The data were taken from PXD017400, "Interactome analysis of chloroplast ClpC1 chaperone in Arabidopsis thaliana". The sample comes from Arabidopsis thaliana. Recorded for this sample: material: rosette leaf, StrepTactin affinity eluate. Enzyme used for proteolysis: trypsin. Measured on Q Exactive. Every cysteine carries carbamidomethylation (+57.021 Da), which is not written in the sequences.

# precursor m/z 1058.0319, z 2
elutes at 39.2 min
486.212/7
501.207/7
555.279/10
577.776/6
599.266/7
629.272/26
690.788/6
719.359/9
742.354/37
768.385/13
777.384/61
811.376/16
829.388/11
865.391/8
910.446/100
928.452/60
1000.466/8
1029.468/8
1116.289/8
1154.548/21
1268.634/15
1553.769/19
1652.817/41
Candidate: AYHEQLSVPEITNAVFEPA (prob. 0.90)
Modified residues: none; Elemental formula: C96H143N23O31; Calculated mass: 2114.0320 Da; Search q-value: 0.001; Measured neutral mass: 2114.049 Da; Termini: one end was not made by the enzyme; Residues whose order the peaks leave open: A1-E4, P9-E10, I11-A14, F16-A19
Fragment annotation:
501.207 b4
555.279 internal-PEITN
577.776 b10++
629.272 b5
742.354 b6
768.385 b14-H2O++
777.384 b14++
811.376 b7-H2O
829.388 b7
910.446 b8-H2O
928.452 b8
1154.548 b10
1268.634 y12-H2O
1553.769 b14
1652.817 b15